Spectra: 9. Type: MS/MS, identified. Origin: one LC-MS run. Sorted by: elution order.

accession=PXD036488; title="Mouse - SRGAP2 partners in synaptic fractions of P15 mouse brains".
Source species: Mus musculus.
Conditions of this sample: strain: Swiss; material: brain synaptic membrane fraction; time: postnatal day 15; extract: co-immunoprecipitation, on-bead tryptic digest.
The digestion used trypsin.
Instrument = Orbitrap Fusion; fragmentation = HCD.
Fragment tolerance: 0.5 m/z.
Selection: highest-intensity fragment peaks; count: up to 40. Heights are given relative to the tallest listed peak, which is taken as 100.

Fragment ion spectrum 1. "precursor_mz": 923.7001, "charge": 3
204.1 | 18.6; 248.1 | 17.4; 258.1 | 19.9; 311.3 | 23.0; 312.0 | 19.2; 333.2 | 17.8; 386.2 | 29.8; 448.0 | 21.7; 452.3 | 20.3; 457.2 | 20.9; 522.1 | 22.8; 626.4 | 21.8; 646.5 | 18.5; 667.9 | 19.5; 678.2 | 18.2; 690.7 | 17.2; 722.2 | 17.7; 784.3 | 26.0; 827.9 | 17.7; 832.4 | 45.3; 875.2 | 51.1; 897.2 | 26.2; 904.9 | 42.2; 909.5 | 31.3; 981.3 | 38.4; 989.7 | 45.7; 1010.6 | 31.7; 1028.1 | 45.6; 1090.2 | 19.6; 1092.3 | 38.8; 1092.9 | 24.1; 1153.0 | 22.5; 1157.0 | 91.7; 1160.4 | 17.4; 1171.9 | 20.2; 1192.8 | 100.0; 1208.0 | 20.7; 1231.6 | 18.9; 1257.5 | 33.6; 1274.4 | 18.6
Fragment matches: y(3) +GEK (333.2), y(4) +D (448.0), y(11) (1257.5), y(18)^2 (1028.1), y(19)^2 +E (1092.3), y(20)^2 +E (1157.0), y(21)^2 +A (1192.8), y(24)^3 +AQE (904.9), b(4) (386.2), b(5) +A (457.2), y(2)-H2O (258.1)
Candidate: GAQEAEENPDADREFDDESSEDGEK 0.90
Formula: C109H161N31O54

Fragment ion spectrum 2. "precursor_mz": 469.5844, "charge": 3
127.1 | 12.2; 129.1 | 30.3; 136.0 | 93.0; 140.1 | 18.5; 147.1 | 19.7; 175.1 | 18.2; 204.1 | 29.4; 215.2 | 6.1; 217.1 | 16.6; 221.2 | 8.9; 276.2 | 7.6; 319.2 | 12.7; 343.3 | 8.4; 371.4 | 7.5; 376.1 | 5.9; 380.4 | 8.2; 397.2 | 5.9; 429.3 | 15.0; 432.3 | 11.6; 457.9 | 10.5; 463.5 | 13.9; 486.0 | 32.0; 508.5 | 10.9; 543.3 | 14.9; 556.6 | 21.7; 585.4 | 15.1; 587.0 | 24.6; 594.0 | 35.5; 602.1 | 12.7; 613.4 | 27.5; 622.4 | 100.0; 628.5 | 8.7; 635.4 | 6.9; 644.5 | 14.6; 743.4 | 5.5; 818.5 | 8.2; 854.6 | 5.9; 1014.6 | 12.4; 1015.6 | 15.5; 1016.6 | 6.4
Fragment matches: y(1) +R (175.1), y(3) +PA (343.3), y(8)^2 (429.3), y(9)^2 +L (486.0), y(10)^2 +D (543.3), y(11)^2 +T (594.0), y(12)^2 +G (622.4), b(2) +YG (221.2), b(6)^2 (319.2), b(7)^2 +R (397.2), y(12)-H2O^2 (613.4), immonium Y (136.0)
Candidate: YGTDLSRGLTPAR 0.99
Formula: C60H99N19O20

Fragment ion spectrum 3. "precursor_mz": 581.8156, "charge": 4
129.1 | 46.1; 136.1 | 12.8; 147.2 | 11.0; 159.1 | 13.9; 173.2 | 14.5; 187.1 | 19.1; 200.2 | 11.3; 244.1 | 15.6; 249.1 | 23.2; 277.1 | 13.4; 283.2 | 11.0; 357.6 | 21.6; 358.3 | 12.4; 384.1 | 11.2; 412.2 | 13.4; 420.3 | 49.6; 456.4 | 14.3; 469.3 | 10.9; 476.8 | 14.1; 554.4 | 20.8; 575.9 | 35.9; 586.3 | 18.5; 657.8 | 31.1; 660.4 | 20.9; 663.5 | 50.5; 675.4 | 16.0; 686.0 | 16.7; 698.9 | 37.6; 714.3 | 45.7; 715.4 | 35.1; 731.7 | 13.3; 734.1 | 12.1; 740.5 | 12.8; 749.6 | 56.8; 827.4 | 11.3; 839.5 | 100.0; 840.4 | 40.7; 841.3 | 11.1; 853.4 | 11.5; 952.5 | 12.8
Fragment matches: y(1) +K (147.2), y(5) (586.3), y(8) +PGV (839.5), y(8)^2 (420.3), y(9) +L (952.5), y(9)^2 (476.8), y(14)^2 (663.5), y(15)^2 +A (698.9), y(16)^2 +T (749.6), y(20)^3 (657.8), b(2) +KA (200.2), b(7) (714.3), b(7)^2 (357.6), b(8) +L (827.4), y(1)-H2O (129.1), y(16)-H2O^2 (740.5), y(8)+i (840.4)
Candidate: KAPGTQMLTAGSASALPGVGPREK 0.90
Formula: C99H170N30O32S

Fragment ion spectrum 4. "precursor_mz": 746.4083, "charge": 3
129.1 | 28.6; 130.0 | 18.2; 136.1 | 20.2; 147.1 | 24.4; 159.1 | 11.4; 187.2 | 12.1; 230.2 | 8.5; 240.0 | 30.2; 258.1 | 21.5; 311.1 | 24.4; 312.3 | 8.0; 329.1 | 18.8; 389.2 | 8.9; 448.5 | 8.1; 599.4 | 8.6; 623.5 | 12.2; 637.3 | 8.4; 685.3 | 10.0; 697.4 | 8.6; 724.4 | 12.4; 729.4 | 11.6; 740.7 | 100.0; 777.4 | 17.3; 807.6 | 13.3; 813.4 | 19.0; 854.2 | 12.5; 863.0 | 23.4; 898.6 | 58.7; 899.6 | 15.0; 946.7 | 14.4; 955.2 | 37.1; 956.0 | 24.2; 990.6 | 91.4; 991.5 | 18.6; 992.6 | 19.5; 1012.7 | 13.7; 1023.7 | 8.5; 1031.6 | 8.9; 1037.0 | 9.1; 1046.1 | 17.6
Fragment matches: y(1) +K (147.1), y(6) (777.4), y(6)^2 (389.2), y(8) +SQ (992.6), y(13)^2 (813.4), y(14)^2 +V (863.0), y(15)^2 +A (898.6), y(15)^3 (599.4), y(16)^2 +L (955.2), y(17)^2 +A (990.6), b(2) +EQ (258.1), b(3) +A (329.1), b(11)^2 (623.5), y(1)-H2O (129.1), b(2)-H2O (240.0), b(3)-H2O (311.1), b(18)-H2O^2 (1037.0), a(2) (230.2), prec-H2O^3 (740.7), immonium Y (136.1)
Candidate: EQALAVSRNYLSQPRLTYK 0.90
Formula: C99H161N29O30

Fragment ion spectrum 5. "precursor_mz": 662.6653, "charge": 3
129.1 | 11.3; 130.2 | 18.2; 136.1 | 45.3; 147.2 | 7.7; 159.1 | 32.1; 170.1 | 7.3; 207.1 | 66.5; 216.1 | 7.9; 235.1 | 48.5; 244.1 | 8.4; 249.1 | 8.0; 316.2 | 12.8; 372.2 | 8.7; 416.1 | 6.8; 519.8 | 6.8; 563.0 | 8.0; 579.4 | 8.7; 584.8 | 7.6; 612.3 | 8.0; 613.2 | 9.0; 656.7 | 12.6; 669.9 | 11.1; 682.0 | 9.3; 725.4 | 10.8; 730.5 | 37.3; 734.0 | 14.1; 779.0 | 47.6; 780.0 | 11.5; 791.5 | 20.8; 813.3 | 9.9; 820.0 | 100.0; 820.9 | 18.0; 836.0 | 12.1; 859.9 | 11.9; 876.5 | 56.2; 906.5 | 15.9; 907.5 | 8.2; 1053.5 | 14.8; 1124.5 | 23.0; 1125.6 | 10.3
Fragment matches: y(1) +K (147.2), y(4) +PAG (372.2), y(8) (906.5), y(9) +F (1053.5), y(10) +A (1124.5), y(10)^2 (563.0), y(11)^2 +V (612.3), y(12)^2 +D (669.9), y(13)^2 +Q (734.0), y(14)^2 +D (791.5), y(15)^2 +G (820.0), y(16)^2 +L (876.5), b(2) +AY (235.1), y(1)-H2O (129.1), y(1)-NH3 (130.2), a(2) (207.1), immonium Y (136.1), y(8)+i (907.5), y(10)+i (1125.6)
Candidate: AYLGDQDVAFSYRQPAGK 0.99
Formula: C89H132N24O28

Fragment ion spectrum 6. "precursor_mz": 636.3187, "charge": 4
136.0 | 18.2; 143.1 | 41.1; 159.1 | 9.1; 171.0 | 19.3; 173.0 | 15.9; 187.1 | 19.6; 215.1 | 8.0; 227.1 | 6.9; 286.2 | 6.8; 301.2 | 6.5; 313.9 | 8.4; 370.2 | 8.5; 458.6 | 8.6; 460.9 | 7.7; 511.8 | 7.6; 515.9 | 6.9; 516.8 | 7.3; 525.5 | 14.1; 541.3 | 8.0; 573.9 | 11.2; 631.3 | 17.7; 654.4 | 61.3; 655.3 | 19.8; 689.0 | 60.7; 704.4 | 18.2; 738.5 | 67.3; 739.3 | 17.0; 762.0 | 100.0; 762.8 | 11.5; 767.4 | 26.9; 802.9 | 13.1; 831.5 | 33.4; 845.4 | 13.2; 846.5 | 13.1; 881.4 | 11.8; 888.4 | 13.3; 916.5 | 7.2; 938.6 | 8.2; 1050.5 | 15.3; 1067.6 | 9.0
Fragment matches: y(7) (845.4), y(8) +A (916.5), y(10)^2 +DD (573.9), y(11)^2 +D (631.3), y(12)^2 +D (689.0), y(13)^2 +V (738.5), y(14)^2 +E (802.9), y(15)^2 +G (831.5), y(16)^2 +N (888.4), b(2) +LI (227.1), b(6) (654.4), b(7) +I (767.4), b(8) +N (881.4), b(10) +GE (1067.6), b(21)^3 (762.0), b(10)-NH3 (1050.5), immonium W (159.1), b(6)+i (655.3)
Candidate: LIRAAEINGEVDDDDAGGEWRLK 0.99
Formula: C108H172N32O39

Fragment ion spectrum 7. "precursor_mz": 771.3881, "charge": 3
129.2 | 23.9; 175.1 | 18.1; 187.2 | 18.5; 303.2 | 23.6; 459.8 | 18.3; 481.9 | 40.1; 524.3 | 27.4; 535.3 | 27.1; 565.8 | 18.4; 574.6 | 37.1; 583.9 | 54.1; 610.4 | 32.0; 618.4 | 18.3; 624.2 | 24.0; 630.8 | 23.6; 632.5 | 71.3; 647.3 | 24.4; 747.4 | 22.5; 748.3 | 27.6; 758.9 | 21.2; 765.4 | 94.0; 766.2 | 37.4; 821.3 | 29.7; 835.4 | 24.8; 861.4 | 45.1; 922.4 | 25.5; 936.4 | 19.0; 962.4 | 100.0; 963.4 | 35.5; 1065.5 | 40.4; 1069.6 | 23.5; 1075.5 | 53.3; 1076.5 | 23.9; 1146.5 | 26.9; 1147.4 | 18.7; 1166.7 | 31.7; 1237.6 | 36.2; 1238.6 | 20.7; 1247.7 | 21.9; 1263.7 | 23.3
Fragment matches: y(1) +R (175.1), y(2) +K (303.2), y(4) +WE (618.4), y(5) +E (747.4), y(6) +N (861.4), y(7) +T (962.4), y(7)^2 (481.9), y(8) +L (1075.5), y(9) +A (1146.5), y(10) +T (1247.7), y(10)^2 (624.2), b(5) (647.3), b(6) +T (748.3), b(7) +S (835.4), b(8) +T (936.4), b(9) +E (1065.5), b(10) +T (1166.7), b(10)^2 (583.9), b(11) +A (1237.6), b(9)-H2O^2 (524.3), b(11)-H2O^2 (610.4), y(11)^3 or b(8)-H2O^2 (459.8), b(18)^2 or y(18)-H2O^2 (1069.6), prec-H2O^3 (765.4), y(7)+i (963.4), y(8)+i (1076.5), y(9)+i (1147.4), b(11)+i (1238.6)
Candidate: RTFLETSTETALTNEWEKR 0.99
Formula: C100H158N28O35

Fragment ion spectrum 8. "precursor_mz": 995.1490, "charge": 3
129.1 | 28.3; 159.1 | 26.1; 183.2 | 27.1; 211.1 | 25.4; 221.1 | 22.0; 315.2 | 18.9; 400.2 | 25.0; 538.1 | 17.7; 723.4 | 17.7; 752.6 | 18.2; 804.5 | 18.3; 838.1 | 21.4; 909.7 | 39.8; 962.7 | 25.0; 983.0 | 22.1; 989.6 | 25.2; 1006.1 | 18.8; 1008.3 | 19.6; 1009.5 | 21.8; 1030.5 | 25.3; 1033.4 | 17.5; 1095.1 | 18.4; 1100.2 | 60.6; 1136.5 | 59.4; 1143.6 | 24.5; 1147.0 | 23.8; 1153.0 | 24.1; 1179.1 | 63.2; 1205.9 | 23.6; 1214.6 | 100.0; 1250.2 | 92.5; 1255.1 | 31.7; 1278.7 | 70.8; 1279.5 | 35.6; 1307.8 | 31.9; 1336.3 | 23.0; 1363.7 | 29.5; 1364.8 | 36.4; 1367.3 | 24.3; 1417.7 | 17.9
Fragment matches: y(5) (723.4), y(17)^2 (962.7), y(18)^2 +S (1006.1), y(20)^2 +ST (1100.2), y(22)^2 +SA (1179.1), y(23)^2 +A (1214.6), y(24)^2 +A (1250.2), y(25)^2 +G (1278.7), y(27)^2 +GL (1363.7), y(27)^3 (909.7), b(4) (315.2), b(23)^2 (1009.5), y(1)-H2O (129.1), a(5) (400.2), immonium W (159.1)
Candidate: SGLGLGAASASTSGSGPADSVMRQDYRAWK 0.90
Formula: C125H199N39O44S

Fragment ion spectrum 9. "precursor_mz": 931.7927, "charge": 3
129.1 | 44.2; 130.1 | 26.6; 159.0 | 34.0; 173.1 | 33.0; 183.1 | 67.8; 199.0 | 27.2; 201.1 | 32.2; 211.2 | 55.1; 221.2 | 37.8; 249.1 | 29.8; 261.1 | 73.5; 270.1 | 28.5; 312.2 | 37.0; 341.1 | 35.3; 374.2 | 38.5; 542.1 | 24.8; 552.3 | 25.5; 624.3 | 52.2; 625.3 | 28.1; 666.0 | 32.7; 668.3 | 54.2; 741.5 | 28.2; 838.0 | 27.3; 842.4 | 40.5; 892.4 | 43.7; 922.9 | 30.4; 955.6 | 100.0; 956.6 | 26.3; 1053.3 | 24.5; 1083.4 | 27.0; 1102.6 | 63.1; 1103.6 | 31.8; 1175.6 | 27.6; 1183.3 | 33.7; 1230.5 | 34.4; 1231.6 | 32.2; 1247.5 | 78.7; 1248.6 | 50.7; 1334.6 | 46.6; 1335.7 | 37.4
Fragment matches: y(2) +NK (261.1), y(3) +I (374.2), y(7) (892.4), y(10) +PEE (1247.5), y(10)^2 (624.3), y(11) +S (1334.6), y(11)^2 (668.3), b(2) +TA (173.1), b(7) (842.4), b(8) +L (955.6), b(9) +F (1102.6), y(1)-H2O (129.1), b(3)-H2O (270.1), b(10) or y(10)-NH3 (1230.5), immonium W (159.0), b(8)+i (956.6), b(9)+i (1103.6), y(10)+i (1248.6), y(11)+i (1335.7)
Candidate: TADWRVLLFQTQSPEEM(ox)QGWINK 0.99
Formula: C125H189N33O38S